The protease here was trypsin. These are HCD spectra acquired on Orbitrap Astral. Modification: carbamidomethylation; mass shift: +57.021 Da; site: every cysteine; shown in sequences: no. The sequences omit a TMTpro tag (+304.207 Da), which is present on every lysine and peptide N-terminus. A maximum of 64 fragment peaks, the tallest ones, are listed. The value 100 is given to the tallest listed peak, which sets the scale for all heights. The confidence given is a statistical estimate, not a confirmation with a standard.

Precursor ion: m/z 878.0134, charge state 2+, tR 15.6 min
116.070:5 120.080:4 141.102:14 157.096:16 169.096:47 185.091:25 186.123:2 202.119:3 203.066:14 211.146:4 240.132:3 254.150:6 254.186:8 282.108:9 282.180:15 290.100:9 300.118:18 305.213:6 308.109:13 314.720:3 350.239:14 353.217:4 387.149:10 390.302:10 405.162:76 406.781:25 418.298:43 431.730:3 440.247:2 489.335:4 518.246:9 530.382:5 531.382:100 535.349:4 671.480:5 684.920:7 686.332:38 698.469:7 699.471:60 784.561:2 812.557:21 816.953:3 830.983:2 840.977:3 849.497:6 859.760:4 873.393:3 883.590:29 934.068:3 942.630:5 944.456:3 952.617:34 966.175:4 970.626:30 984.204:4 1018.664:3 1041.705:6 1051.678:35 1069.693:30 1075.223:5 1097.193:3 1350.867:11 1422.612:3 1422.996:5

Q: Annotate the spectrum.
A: 308.109: y3, 405.162: y4, 518.246: y5, 686.332: y7, 418.298: b1, 531.382: b2, 699.471: b4, 812.557: b5, 883.590: b6, 970.626: b7, 1069.693: b8, 1350.867: b11, 203.066: y2-H2O, 290.100: y3-H2O, 387.149: y4-H2O, 952.617: b7-H2O, 1051.678: b8-H2O, 390.302: a1, 671.480: a4, 784.561: a5, 942.630: a7, 1041.705: a8, 141.102: internal PA-CO, 157.096: internal PS-CO, 169.096: internal PA, 185.091: internal PS, 211.146: internal LP, 282.108: internal PSD-H2O, 282.180: internal LPA, 300.118: internal PSD, 353.217: internal PALA, 440.247: internal PALAS, 305.213: tag ion

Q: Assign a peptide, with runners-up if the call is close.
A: {"LLPALASVPALPSDS": 0.99}

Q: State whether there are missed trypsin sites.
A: It has none.